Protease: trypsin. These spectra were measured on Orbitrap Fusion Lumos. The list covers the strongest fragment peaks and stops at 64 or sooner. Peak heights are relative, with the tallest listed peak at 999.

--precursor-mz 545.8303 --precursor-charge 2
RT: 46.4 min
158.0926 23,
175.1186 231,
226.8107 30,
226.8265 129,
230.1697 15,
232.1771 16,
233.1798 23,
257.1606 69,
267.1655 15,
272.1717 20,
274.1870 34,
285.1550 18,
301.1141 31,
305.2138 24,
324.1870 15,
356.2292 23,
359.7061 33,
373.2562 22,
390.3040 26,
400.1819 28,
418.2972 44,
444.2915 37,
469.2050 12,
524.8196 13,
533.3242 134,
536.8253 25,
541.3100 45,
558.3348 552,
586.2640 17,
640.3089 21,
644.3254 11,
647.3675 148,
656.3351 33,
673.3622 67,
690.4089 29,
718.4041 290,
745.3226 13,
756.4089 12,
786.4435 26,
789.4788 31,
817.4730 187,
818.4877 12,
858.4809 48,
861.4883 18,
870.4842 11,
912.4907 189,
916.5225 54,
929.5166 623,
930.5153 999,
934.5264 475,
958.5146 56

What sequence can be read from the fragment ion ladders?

The neutral mass calculated from the precursor m/z 545.8303 and charge 2+ is 1089.646 Da.

y ladder as read from the C-terminus, with water plus a proton (19.018) as the base:
y1 175.1186: +156.1008 = R
y2 274.1870: +99.0684 = V
y3 373.2562: +99.0692 = V
y4 444.2915: +71.0353 = A
y5 558.3348: +114.0433 = N
y6 673.3622: +115.0274 = D
Last y -> MH+ (whole peptide): 417.29 = L/I with the terminal +304.21

With a proton (1.007) as the starting point, the b ladder from the N-terminus reads:
b1 418.2972: +417.2899 = L/I with the terminal +304.21
b2 533.3242: +115.0270 = D
b3 647.3675: +114.0433 = N
b4 718.4041: +71.0366 = A
b5 817.4730: +99.0689 = V
End of the b ladder to MH+ - H2O: 255.17 = perhaps R + V (order unknown)

Matched peptide: [TMTpro]-IDNAVVR. Calculated mass: 1089.647 Da. The ladders do not distinguish L from I.

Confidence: firm, 99%
Interpreted peaks: y1-NH3 = 158.09 | y1 = 175.12 | y2-NH3 = 257.16 | y2 = 274.19 | NAV internal = 285.16 | DNA internal = 301.11 | tag ion = 305.21 | y3-NH3 = 356.23 | y3 = 373.26 | a1 = 390.30 | DNAV internal = 400.18 | b1 = 418.30 | y4 = 444.29 | b2 = 533.32 | parent-H2O 2+ = 536.83 | y5-NH3 = 541.31 | y5 = 558.33 | b3 = 647.37 | y6-NH3 = 656.34 | y6 = 673.36 | a4 = 690.41 | b4 = 718.40 | a5 = 789.48 | b5 = 817.47